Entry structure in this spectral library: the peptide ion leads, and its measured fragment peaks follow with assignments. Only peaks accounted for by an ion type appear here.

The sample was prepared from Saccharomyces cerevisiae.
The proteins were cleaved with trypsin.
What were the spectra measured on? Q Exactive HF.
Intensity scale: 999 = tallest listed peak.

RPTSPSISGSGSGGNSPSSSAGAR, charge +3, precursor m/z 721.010
157.097   71 "internal SP-CO"
157.108   42 "y1-H2O"
158.092   53 "y1-NH3"
167.081   38 "internal SP-H2O"
175.119   380 "y1"
185.092   84 "internal SP"
202.082   76 "internal NS"
303.173   40 "y3"
316.122   54 "internal SGGN"
366.685   95 "y8^2"
374.213   48 "y4"
461.247   77 "y5"
548.276   167 "y6"
608.313   66 "b6-H2O"
626.320   271 "b6"
635.309   216 "y7"
711.412   184 "a7"
732.362   999 "y8"
739.412   384 "b7"
819.391   298 "y9"
826.434   96 "b8"
883.456   178 "b9"
933.438   86 "y10"
970.507   61 "b10"
1027.524   66 "b11"
1030.462   69 "y12-NH3"
1047.483   96 "y12"
1114.564   63 "b12"
1228.594   87 "b14"
Confidence: 99%

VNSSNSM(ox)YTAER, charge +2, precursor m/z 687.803
102.055   235 "immonium E"
136.076   120 "immonium Y"
158.092   98 "y1-NH3"
175.119   392 "y1"
197.091   143 "b2-NH3"
214.118   999 "b2"
375.198   107 "y3"
476.247   213 "y4"
639.310   238 "y5"
722.343   97 "y6-CH4SO"
809.378   206 "y7-CH4SO"
873.373   88 "y7"
923.419   145 "y8-CH4SO"
987.417   118 "y8"
1074.434   86 "y9"
1097.485   291 "y10-CH4SO"
1161.469   94 "y10"
Confidence: 99%

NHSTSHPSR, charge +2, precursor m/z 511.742
74.060   45 "immonium T"
110.071   856 "immonium H"
112.087   44 "immonium R-NH3"
167.081   62 "internal PS-H2O"
175.118   466 "y1"
185.091   45 "internal PS"
207.088   165 "internal HS-H2O"
224.113   160 "a2"
225.097   118 "internal HS"
235.082   912 "b2-NH3"
252.108   999 "b2"
262.150   46 "y2"
322.114   122 "b3-NH3"
339.140   48 "b3"
342.175   136 "y3-NH3"
359.202   430 "y3"
413.178   62 "internal HSTS"
445.715   206 "y8-H2O^2"
454.716   237 "y8^2"
496.262   138 "y4"
503.230   220 "p-NH3^2"
583.291   142 "y5"
684.340   484 "y6"
753.359   118 "y7-H2O"
771.373   918 "y7"
Confidence: 99%